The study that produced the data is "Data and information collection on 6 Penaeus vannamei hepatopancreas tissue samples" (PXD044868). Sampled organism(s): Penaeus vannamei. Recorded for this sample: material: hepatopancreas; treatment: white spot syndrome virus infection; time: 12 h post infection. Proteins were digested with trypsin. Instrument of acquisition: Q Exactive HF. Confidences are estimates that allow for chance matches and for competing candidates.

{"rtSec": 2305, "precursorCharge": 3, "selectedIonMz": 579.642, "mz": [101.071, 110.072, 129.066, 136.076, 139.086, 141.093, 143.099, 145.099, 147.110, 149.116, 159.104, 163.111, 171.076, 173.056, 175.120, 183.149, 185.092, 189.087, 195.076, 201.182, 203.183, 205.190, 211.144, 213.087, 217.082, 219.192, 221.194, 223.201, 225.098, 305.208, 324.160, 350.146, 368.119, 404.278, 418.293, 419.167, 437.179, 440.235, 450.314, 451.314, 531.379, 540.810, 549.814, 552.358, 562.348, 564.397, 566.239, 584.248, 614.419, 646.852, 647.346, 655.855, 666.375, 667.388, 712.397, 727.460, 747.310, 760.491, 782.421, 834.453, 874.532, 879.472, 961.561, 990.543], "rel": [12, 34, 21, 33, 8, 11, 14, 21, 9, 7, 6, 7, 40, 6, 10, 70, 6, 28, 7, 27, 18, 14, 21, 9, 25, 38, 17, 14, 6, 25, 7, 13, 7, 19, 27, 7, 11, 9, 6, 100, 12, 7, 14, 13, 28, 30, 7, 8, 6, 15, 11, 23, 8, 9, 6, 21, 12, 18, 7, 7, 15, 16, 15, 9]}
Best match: TDPLPDHSFYIK[iTRAQ8plex] 99%
PTMs: an iTRAQ 8-plex tag on K12 | Monoisotopic mass: 1735.9088 Da | Matched intensity: 39% | Bond coverage: 9 of 11 | Protein match: Putative von Willebrand factor A domain-containing protein 7 (C7M84_010982, A0A3R7NYX3) | Taxon: Penaeus vannamei | Measured neutral mass: 1735.904 Da
Peak annotations:
ion	m/z
imm(H)	110.072
imm(Y)	136.076
a2+	189.087
b2+	217.082
PDH internal	350.146
PDHS internal	437.179
y1+	451.314
y6-H2O++	540.810
y6++	549.814
y2+	564.397
PDHSF internal	584.248
y8-H2O++	646.852
y8-NH3++	647.346
y8++	655.855
y9++	712.397
y3+	727.460
PDHSFY internal	747.310
y4+	874.532
y5+	961.561